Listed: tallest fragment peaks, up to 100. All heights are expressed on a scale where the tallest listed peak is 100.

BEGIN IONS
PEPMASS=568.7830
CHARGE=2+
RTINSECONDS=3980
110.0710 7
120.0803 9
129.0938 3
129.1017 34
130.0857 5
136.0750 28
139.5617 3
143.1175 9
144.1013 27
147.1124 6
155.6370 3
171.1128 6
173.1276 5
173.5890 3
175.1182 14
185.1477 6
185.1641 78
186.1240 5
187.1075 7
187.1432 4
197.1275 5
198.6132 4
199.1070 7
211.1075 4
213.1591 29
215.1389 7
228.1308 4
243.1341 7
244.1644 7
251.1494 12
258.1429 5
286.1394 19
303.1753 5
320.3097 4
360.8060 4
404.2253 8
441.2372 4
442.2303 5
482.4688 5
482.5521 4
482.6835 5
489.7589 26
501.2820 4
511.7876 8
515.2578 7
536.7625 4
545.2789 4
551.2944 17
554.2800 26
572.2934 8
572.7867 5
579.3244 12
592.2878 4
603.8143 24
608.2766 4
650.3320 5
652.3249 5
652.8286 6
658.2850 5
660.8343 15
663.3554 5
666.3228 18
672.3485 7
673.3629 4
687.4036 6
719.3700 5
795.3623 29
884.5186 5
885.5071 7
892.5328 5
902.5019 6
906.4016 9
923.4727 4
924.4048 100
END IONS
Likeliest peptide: VIEEDFTQR - 99%
Modified residues: none; Chemical formula: C49H77N13O18; Bond coverage: 7 of 8; Observed mass: 1135.551 Da; Order taken from the database: V1-I2
Peak assignments: imm. F (120.0803) | y1 (175.1182) | a2 (185.1641) | b2 (213.1591) | y2 (303.1753) | y3 (404.2253) | y4 (551.2944) | y5 (666.3228) | y6 (795.3623) | y7-H2O (906.4016) | y7 (924.4048)

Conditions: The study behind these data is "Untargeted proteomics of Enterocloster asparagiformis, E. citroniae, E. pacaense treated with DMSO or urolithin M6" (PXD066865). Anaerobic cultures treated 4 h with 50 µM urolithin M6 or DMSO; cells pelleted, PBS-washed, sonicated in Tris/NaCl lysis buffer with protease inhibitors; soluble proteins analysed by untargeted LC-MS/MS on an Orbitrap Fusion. Sample conditions: material: cell lysate; treatment: vehicle (DMSO); time: 4 h. Proteolysis was carried out with trypsin. What were the spectra measured on? Orbitrap Fusion.